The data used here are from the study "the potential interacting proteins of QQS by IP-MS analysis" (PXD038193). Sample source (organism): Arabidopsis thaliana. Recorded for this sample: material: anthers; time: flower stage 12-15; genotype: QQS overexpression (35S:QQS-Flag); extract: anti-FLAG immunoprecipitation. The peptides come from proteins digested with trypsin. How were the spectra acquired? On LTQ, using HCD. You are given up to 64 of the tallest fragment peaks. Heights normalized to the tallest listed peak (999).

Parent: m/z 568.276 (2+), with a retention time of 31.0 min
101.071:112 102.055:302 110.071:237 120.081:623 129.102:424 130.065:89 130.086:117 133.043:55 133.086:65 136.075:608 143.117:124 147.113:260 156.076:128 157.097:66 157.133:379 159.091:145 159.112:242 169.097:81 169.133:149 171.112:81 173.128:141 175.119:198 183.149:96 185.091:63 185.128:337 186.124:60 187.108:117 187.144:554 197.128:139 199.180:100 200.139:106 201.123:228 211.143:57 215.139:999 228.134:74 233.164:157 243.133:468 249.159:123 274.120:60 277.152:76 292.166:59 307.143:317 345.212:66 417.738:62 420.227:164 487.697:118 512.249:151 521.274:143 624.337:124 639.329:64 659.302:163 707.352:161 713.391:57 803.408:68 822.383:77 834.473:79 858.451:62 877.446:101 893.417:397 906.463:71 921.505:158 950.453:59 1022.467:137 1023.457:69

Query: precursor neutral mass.
1134.537 Da, where the mass equals 2 times (m/z − 1.00728).

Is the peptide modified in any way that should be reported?
Yes. Present: carbamidomethylation on C8.

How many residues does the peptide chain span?
Residues: 9.

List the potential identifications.
LEADWTLC[+57.0215]K
Confidence in the match: 99%
Other candidates: nothing close

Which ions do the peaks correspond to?
102.06 Imm-E
129.10 y1-H2O
130.09 y1-NH3
133.04 Imm-C(cam)
147.11 y1
159.09 Imm-W
215.14 a2
243.13 b2
307.14 y2
420.23 y3
521.27 y4
707.35 y5
822.38 y6
893.42 y7
1022.47 y8

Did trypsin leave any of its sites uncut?
There are none.

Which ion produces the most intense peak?
Ion: a2. m/z: 215.139. Corresponds to the first 2 residues (LE), charge 1+, minus CO.

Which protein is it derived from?
Structural maintenance of chromosomes protein 3 (SMC3, Q56YN8), residues 711 to 719 (shared; other genes: 4).